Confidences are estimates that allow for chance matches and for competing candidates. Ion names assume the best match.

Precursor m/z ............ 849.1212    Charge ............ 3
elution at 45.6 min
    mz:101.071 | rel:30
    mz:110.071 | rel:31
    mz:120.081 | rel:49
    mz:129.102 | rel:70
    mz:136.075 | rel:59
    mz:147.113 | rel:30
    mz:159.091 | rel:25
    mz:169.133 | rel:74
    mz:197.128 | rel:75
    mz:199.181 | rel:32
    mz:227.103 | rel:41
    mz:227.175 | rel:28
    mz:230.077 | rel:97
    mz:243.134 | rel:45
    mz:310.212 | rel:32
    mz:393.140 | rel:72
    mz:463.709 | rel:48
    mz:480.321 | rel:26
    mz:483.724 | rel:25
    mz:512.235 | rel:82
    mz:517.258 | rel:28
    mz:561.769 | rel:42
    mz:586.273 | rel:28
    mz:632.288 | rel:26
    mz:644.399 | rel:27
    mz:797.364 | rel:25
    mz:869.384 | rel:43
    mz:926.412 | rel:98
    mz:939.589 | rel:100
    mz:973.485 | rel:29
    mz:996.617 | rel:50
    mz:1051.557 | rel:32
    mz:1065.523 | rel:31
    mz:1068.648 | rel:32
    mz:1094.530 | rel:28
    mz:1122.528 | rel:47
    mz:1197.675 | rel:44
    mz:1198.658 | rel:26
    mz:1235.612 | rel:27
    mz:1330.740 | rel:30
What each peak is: 101.071: a1; 129.102: y1-18; 147.113: y1; 159.091: immonium W; 310.212: internal-PVL; 463.709: b7^2; 480.321: internal-PVVLA; 512.235: b8^2; 561.769: b9^2; 586.273: b4; 644.399: y6; 797.364: b6; 926.412: b7; 939.589: y9; 1094.530: a9; 1122.528: b9; 1197.675: y11; 1235.612: b10
Putative peptide: [Carbamidomethyl]-AWRDPNEPVLLEEPVVLALAEK
How sure: about even
Could also be: AWRD[Carbamidomethyl]PNEPVLLEEPVVLALAEK - less likely
The doubt is over which residue is modified.
Neutral mass: 2544.342 Da

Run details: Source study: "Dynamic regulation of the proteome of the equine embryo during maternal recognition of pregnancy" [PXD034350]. Organism: Equus caballus. Conditions of this sample: material: embryo (conceptus). Peptides were generated by digestion with trypsin. Spectra from Q Exactive HF, fragmentation method HCD.